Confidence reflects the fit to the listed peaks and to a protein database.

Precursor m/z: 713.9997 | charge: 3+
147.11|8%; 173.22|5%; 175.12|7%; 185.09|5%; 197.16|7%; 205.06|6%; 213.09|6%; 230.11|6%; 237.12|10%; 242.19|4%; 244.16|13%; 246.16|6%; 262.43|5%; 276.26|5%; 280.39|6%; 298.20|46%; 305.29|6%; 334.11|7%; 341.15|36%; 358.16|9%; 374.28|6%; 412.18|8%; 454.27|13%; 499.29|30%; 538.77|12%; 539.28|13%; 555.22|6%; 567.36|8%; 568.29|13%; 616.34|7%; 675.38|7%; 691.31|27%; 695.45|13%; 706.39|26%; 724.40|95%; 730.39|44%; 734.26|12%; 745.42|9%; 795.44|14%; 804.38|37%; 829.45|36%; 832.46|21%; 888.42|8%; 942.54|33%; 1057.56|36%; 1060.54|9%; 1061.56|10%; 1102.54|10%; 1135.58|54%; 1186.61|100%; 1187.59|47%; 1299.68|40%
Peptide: GM[Oxidation]EGDIDVTAPDQAPQGPTPK - 0.90
Mods: oxidation on M2
Molecular formula: C89H142N24O35S
Monoisotopic mass: 2138.9790 Da
Error: -0.8 ppm
Matched intensity: 29%
Cleavages seen: 8 of 20
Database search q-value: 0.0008
Protein match: Osmotically inducible protein OsmC (yhfA, Q6MNU5)
Organism: Bdellovibrio bacteriovorus
Precursor neutral mass: 2138.977 Da
Order not fixed by the main ion series: G1-M2, G4-D7, V8-A10, P11-Q13, P15-T19
Explained peaks: y1 147.11, b2 205.06, y2 244.16, b3 334.11, internal PDQ 341.15, internal APDQ 412.18, y11²⁺ 568.29, y7-H2O 706.39, y7 724.40, b7 734.26, y8 795.44, y11 1135.58
Probably co-isolated: KIEDLVNEQIAR/2 at m/z 714.40, with y1 175.12, b2 242.19, y2 246.16, y7 829.45, y8 942.54, y9 1057.56, y10 1186.61, y11 1299.68

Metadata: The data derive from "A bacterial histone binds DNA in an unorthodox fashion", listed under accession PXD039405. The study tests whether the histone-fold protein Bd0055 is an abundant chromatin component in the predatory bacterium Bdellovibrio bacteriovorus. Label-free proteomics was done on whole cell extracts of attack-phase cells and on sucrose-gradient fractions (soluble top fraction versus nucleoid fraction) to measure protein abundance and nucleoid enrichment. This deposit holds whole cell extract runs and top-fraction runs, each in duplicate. The sample: organism: Bdellovibrio bacteriovorus; material: cells; extract: whole cell extract; method: Q Exactive, HCD, 120 min gradient. Proteolysis was carried out with trypsin. The technique used to fragment the peptides was HCD.